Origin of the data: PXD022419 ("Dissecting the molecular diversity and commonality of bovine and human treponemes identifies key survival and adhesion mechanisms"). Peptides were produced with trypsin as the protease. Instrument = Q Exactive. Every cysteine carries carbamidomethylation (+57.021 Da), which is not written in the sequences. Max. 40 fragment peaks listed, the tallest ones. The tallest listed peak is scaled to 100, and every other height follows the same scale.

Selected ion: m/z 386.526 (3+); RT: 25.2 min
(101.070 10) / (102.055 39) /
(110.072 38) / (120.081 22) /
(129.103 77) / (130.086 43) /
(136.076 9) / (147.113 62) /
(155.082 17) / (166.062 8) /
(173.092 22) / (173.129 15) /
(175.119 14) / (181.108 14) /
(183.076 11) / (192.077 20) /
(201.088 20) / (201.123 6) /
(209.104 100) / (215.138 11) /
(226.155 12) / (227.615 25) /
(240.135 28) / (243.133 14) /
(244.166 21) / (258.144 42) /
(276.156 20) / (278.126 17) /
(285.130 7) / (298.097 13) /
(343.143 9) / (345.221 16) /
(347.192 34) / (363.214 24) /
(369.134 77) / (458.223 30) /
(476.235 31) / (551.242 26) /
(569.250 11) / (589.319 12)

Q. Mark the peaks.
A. 147.113 is y1, 276.156 is y2, 347.192 is y3, 476.235 is y4, 589.319 is y5, 209.104 is b2, 369.134 is b3, 569.250 is b5, 285.130 is b5++, 129.103 is y1-H2O, 130.086 is y1-NH3, 258.144 is y2-H2O, 458.223 is y4-H2O, 551.242 is b5-H2O, 181.108 is a2, 173.092 is internal-EA-CO, 173.129 is internal-IS-CO, 183.076 is internal-EA-H2O, 201.088 is internal-EA, 201.123 is internal-IS, 215.138 is internal-LE-CO, 243.133 is internal-LE, 298.097 is internal-HC, 102.055 is imm(E), 110.072 is imm(H)

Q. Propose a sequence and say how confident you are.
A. AHCISLEAEK (confident, 99%)

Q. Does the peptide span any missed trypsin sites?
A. No.

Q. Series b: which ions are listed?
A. b2, b3 and b5.

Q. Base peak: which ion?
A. The peak at m/z 209.104 is the ion b2, which here means the first 2 residues (AH), charge 1+.

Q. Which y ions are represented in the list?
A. y1, y2, y3, y4 and y5.